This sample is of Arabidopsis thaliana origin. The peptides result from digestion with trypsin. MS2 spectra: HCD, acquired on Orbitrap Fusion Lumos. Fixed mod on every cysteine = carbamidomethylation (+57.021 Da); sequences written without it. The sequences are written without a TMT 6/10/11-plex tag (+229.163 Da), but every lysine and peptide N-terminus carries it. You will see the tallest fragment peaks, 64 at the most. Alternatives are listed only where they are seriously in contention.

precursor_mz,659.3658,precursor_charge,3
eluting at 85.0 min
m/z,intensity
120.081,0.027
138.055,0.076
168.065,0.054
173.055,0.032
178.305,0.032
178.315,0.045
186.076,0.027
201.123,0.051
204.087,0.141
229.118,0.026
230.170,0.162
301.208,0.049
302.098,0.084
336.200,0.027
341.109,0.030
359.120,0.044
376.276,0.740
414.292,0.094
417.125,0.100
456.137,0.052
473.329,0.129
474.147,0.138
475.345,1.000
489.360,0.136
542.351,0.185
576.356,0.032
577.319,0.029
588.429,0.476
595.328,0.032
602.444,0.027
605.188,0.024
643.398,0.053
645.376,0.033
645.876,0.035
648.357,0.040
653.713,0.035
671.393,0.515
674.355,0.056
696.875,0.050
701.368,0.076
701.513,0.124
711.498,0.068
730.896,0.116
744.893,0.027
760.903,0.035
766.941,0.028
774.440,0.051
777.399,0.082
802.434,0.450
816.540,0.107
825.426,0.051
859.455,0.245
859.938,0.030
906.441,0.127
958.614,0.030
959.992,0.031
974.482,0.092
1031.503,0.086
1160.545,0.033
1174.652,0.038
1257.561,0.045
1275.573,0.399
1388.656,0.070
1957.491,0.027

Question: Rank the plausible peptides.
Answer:
1) ALQEMGN(+0.98)GEDLLVK	near certain

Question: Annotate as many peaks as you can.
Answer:
- y2, 475.35
- y1, 376.28
- b4, 671.39
- y3, 588.43
- b5, 802.43
- b10, 1275.57
- b6, 859.46
- b3, 542.35
- cleaved tag, 230.17
- y4, 701.51
- y5, 816.54
- int. N(+0.98)GED, 417.13
- b2, 414.29
- b7, 974.48
- b8, 1031.50
- int. N(+0.98)GE, 302.10
- b11, 1388.66
- a4, 643.40
- int. DL-CO, 201.12
- a5, 774.44
- b1, 301.21
- b10-H2O, 1257.56
- int. GN(+0.98)GE, 359.12
- y9, 1174.65
- b9, 1160.55
- int. GN(+0.98), 173.06
- int. DL, 229.12

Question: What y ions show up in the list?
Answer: y1, y2, y3, y4, y5 and y9.

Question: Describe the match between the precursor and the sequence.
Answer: Theory gives m/z 659.3640; the error is then +2.7 ppm.

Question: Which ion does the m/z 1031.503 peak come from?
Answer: The peak at m/z 1031.503 belongs to b8, i.e. the first 8 residues (ALQEMGNG), charge 1+.

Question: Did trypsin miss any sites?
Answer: No site was missed.